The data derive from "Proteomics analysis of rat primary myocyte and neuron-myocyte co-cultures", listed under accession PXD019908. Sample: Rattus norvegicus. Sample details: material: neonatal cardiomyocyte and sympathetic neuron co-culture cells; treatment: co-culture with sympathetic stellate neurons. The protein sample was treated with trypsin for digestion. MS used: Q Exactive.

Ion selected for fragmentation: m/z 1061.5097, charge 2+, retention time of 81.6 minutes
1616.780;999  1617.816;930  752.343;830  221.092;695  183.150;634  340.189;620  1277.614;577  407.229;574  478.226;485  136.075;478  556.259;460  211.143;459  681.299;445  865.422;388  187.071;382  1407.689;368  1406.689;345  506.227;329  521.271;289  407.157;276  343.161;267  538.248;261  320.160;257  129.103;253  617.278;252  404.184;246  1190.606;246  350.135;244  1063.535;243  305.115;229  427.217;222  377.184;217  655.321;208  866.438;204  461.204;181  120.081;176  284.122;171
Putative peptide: YGVGEPLESEPVIAC[+57.0215]NPYK (confident, 99%)
Molecular formula: C95H144N22O31S; Share of listed intensity explained: 78%; Backbone bonds with an ion: 12 of 18; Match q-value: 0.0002; Protein: Titin (Ttn, A0A8I5ZUN3); Position in protein: 25207-25225; Organism: Rattus norvegicus; Neutral mass: 2121.005 Da
Peak labels:
y1-H2O: 129.103
Y immonium: 136.075
internal-PL-CO: 183.150
internal-GE: 187.071
internal-PL: 211.143
b2: 221.092
internal-GEP: 284.122
b3: 320.160
internal-EPL: 340.189
internal-GVGE: 343.161
b4: 377.184
y3: 407.229
internal-PLES: 427.217
a5: 478.226
b5: 506.227
y4: 521.271
internal-PLESE: 556.259
internal-PVIAC[+57.0215]N: 655.321
y5: 681.299
y6: 752.343
y7: 865.422
y10: 1190.606
y11: 1277.614
y12: 1406.689
y12 isotope: 1407.689
y14: 1616.780